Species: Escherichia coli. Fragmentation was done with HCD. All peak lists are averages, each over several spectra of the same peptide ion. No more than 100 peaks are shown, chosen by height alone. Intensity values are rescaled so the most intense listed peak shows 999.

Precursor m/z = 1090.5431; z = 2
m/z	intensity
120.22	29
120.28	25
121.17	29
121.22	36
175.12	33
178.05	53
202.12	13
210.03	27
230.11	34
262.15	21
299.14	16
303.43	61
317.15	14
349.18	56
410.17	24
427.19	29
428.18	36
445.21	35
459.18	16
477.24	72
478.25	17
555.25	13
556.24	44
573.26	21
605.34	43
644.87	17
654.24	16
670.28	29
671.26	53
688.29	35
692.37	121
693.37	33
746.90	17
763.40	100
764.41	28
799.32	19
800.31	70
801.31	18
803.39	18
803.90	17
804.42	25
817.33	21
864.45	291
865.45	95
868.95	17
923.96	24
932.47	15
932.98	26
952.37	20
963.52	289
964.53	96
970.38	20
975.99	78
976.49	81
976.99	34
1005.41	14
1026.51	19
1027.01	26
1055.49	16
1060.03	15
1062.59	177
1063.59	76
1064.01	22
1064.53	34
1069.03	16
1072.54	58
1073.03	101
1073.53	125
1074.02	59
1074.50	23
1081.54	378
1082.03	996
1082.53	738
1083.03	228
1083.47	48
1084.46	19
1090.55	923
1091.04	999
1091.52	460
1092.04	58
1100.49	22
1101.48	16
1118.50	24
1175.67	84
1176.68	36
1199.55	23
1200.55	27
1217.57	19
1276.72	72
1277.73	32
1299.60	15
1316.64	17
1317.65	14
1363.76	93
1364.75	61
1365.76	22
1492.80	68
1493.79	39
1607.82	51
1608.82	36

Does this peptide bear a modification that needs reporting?
No, none to report.

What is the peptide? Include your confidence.
* QTSQQDESTLVVTASKQSSR, 0.99

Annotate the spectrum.
175.12  y1
202.12  a2
230.11  b2
262.15  y2
299.14  b3-H2O
317.15  b3
349.18  y3
427.19  b4-H2O
428.18  b4-NH3
445.21  b4
459.18  internal SQQD
477.24  y4
478.25  y4 M+1
555.25  b5-H2O
556.24  b5-NH3
573.26  b5
605.34  y5
670.28  b6-H2O
671.26  b6-NH3
688.29  b6
692.37  y6
693.37  y6 M+1
746.90  y14²⁺
763.40  y7
764.41  y7 M+1
799.32  b7-H2O
800.31  b7-NH3
801.31  b7-NH3 M+1
804.42  y15²⁺
817.33  b7
864.45  y8
865.45  y8 M+1
923.96  y17-NH3²⁺
932.47  y17²⁺
932.98  y17²⁺ M+1
963.52  y9
964.53  y9 M+1
975.99  y18²⁺
976.49  y18²⁺ M+1
976.99  y18²⁺ M+2
1005.41  b9
1026.51  y19²⁺
1027.01  y19²⁺ M+1
1062.59  y10
1063.59  y10 M+1
1081.54  prec-H2O²⁺
1082.03  prec-NH3²⁺
1082.53  prec-NH3²⁺ M+1
1083.03  prec-NH3²⁺ M+2
1090.55  prec²⁺
1091.04  prec²⁺ M+1
1100.49  b10-H2O
1101.48  b10-H2O M+1
1118.50  b10
1175.67  y11
1176.68  y11 M+1
1199.55  b11-H2O
1200.55  b11-NH3
1217.57  b11
1276.72  y12
1277.73  y12 M+1
1299.60  b12-NH3
1316.64  b12
1317.65  b12 M+1
1363.76  y13
1364.75  y13 M+1
1365.76  y13 M+2
1492.80  y14
1493.79  y14 M+1
1607.82  y15
1608.82  y15 M+1

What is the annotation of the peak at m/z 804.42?
The peak at m/z 804.42 is assigned to y15²⁺, which represents the last 15 residues (DESTLVVTASKQSSR), charge 2+.

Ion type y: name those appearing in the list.
y1, y2, y3, y4, y5, y6, y7, y8, y9, y10, y11, y12, y13, y14, y15, y17, y18 and y19.

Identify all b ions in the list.
b2, b3, b4, b5, b6, b7, b9, b10, b11 and b12.